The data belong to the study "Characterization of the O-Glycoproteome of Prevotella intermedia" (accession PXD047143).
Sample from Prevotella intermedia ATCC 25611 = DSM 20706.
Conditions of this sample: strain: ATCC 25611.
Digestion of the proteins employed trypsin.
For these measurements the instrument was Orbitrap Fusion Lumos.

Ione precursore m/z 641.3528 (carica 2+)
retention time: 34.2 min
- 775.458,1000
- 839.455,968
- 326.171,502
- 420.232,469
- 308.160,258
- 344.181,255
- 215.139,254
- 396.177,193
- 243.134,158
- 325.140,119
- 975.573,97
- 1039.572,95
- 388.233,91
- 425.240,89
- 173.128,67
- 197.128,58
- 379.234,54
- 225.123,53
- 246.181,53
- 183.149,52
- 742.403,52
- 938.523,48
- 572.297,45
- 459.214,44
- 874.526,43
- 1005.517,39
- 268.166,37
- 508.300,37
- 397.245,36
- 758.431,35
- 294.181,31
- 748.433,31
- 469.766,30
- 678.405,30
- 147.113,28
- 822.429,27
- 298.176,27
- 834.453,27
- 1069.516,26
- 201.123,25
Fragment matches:
459.21 → y3
572.30 → y4
742.40 → y6
839.46 → y7
420.23 → y7 2+
938.52 → y8
469.77 → y8 2+
1039.57 → y9
243.13 → b2
344.18 → b3
508.30 → y4-CH4SO
678.41 → y6-CH4SO
775.46 → y7-CH4SO
822.43 → y7-NH3
388.23 → y7-CH4SO 2+
874.53 → y8-CH4SO
975.57 → y9-CH4SO
225.12 → b2-H2O
326.17 → b3-H2O
425.24 → b4-H2O
215.14 → a2
173.13 → internal-TV-CO
197.13 → internal-VP
201.12 → internal-TV
268.17 → internal-PGI
298.18 → internal-TVP
Top hit: EITVPGILHM[+15.9949]R
Probability: 0.99
PTMs: oxidation on M10
Backbone bonds with an ion: 6 of 10
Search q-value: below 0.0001
Order not fixed by the main ion series: E1-I2, G6-I7, H9-R11